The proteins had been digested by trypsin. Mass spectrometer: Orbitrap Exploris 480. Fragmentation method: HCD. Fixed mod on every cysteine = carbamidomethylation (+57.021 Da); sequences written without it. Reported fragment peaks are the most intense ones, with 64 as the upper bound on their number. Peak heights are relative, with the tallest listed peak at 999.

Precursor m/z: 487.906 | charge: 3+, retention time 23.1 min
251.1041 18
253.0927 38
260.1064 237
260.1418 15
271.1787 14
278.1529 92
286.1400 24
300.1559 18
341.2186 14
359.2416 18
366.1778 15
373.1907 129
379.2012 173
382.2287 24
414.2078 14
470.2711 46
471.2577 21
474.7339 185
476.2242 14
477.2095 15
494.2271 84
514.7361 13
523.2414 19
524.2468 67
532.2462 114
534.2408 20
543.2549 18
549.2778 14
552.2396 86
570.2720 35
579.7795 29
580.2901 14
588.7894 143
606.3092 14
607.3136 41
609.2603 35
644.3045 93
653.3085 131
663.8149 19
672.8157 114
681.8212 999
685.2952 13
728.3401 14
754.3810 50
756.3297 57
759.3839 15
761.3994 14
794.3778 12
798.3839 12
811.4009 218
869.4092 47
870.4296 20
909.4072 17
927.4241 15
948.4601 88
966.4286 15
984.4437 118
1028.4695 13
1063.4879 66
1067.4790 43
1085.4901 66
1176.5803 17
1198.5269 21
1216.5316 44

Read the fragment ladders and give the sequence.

Neutral precursor mass: 1460.696 Da, from m/z 487.906 at charge 3+.

y ions: C-terminus first, starting mass water plus a proton (19.018):
y2 278.1529: +259.1351 = a gap consistent with K + M
y3 379.2012: +101.0483 = T
y4 494.2271: +115.0259 = D
y5 607.3136: +113.0865 = L/I
y6 754.3810: +147.0674 = F
y7 811.4009: +57.0199 = G
y8 948.4601: +137.0592 = H
y9 1063.4879: +115.0278 = D
y10 1176.5803: +113.0924 = L/I
From the final y ion to the full peptide (MH+): 285.12 = an unresolved gap

These singly charged ions give only part of the sequence: <gap 285.12>LDHGFLDT<gap 259.1351>. L is written for L/I.

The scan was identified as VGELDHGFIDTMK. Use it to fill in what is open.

- VGE: calculated 285.132, observed 285.12
- MK: calculated 259.135, observed 259.1351
The peptide's calculated mass is 1460.697 Da.

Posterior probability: 99%
Peaks accounted for: 253.0927 -> DH internal; 260.1418 -> y2-H2O; 278.1529 -> y2; 286.1400 -> b3; 300.1559 -> GEL internal; 366.1778 -> LDH internal; 379.2012 -> y3; 474.7339 -> y8(2+); 494.2271 -> y4; 523.2414 -> y9-H2O(2+); 532.2462 -> y9(2+); 579.7795 -> y10-H2O(2+); 588.7894 -> y10(2+); 607.3136 -> y5; 644.3045 -> y11-H2O(2+); 653.3085 -> y11(2+); 672.8157 -> y12-H2O(2+); 681.8212 -> y12(2+); 754.3810 -> y6; 794.3778 -> y7-NH3; 811.4009 -> y7; 948.4601 -> y8; 1063.4879 -> y9; 1176.5803 -> y10